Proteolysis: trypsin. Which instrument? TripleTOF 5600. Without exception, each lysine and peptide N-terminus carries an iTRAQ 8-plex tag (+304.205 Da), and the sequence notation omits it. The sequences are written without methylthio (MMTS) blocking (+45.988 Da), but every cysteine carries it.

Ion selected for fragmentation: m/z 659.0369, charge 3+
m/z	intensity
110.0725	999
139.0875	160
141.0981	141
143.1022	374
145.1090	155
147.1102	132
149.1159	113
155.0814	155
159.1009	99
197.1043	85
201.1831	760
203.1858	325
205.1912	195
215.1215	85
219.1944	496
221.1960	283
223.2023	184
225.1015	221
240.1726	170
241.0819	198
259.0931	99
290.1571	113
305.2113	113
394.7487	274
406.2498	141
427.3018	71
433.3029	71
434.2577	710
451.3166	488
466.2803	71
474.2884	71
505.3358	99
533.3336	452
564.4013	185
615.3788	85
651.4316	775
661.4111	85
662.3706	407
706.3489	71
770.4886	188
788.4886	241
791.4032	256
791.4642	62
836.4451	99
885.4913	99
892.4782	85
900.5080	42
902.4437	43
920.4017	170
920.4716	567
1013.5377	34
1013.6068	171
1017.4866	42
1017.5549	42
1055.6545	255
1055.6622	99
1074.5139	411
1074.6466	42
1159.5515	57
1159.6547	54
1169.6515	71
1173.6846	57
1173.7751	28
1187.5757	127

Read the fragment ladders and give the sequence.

Precursor m/z = 659.0369, charge = 3+, neutral mass = 1974.089 Da.

Here is the y series, read from the C-terminus and starting from water plus a proton (19.018):
y1 451.3166: +432.2988 = K(+304.21)
y2 564.4013: +113.0847 = L/I
y3 651.4316: +87.0303 = S
y4 788.4886: +137.0570 = H
y? 1055.6545: +267.1659 = an unresolved gap
Taking the last y ion from MH+ leaves 919.44 = an unresolved gap

The b ions, taken from the N-terminus, build up from a proton (1.007):
b1 434.2577: +433.2504 = E with the terminal +304.21
b2 533.3336: +99.0759 = V
b3 662.3706: +129.0370 = E
b4 791.4032: +129.0326 = E
b6 1017.4866: +226.0834 = perhaps E + P (order unknown)
b7 1074.5139: +57.0273 = G

Given the precursor mass, the b ion at 791.4032 and the y ion at 1055.6545 break bonds that are 129.05 apart: E
Given the precursor mass, the b ion at 1017.4866 and the y ion at 1055.6545 break bonds that are 97.04 apart: P
Given the precursor mass, the b ion at 1074.5139 and the y ion at 788.4886 break bonds that are 113.10 apart: L/I

The match is EVEEEPGIHSLK (calculated mass 1974.088 Da). Note that the steps do not separate L from I.

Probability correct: 99%
Peak labels:
* 110.0725 = H immonium
* 155.0814 = internal PG
* 241.0819 = internal EE-H2O
* 259.0931 = internal EE
* 305.2113 = intact tag
* 394.7487 = y4++
* 433.3029 = y1-H2O
* 434.2577 = b1
* 451.3166 = y1
* 505.3358 = a2
* 533.3336 = b2
* 564.4013 = y2
* 651.4316 = y3
* 662.3706 = b3
* 706.3489 = b10++
* 770.4886 = y4-H2O
* 788.4886 = y4
* 791.4032 = b4
* 902.4437 = b5-H2O
* 1017.4866 = b6
* 1055.6545 = y7
* 1074.5139 = b7